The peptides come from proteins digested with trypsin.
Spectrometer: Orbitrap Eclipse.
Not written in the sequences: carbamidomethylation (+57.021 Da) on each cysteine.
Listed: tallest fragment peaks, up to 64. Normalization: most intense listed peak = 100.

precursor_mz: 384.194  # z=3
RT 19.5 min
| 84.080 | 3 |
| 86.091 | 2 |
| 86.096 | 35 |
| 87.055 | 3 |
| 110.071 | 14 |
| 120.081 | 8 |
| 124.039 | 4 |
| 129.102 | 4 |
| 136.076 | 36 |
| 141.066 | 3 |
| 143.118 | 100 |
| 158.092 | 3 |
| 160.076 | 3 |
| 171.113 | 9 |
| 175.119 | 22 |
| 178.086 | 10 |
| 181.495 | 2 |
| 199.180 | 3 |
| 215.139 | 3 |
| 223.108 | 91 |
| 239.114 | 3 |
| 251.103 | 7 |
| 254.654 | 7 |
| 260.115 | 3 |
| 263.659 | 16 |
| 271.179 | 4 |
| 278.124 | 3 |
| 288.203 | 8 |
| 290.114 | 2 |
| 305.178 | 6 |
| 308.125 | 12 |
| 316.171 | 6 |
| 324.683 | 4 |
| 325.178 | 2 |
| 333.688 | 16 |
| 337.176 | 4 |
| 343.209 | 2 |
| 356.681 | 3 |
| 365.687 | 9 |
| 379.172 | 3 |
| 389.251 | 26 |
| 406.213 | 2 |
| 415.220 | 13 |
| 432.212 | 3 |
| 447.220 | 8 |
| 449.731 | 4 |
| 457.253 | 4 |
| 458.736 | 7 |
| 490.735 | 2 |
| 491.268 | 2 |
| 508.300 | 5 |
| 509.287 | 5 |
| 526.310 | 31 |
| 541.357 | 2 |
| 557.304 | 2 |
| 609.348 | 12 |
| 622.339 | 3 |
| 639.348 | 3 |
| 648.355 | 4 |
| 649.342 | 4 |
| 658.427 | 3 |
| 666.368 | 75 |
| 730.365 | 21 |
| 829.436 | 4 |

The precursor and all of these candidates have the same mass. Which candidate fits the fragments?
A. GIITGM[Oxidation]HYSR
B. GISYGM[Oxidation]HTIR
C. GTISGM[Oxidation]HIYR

Option: B; peptide: GISYGM[Oxidation]HTIR. Matched fragment ions of the b and y series: 3 for A, 11 for B and 1 for C.

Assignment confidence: 99%
What each peak is:
mz,ion
86.096,imm. L/I
110.071,imm. H
136.076,imm. Y
143.118,a(2)
158.092,y(1)-NH3
171.113,b(2)
175.119,y(1)
215.139,TI internal
223.108,SY-CO internal
239.114,HT internal
251.103,SY internal
254.654,y(4)-H2O²⁺
263.659,y(4)²⁺
271.179,y(2)-NH3
288.203,y(2)
290.114,SYG-H2O internal
305.178,y(5)-CH4SO²⁺
308.125,SYG internal
333.688,y(6)-CH4SO²⁺
337.176,y(5)²⁺
356.681,y(6)-H2O²⁺
365.687,y(6)²⁺
389.251,y(3)
415.220,y(7)-CH4SO²⁺
447.220,y(7)²⁺
458.736,y(8)-CH4SO²⁺
490.735,y(8)²⁺
508.300,y(4)-H2O
509.287,y(4)-NH3
526.310,y(4)
609.348,y(5)-CH4SO
666.368,y(6)-CH4SO
730.365,y(6)
829.436,y(7)-CH4SO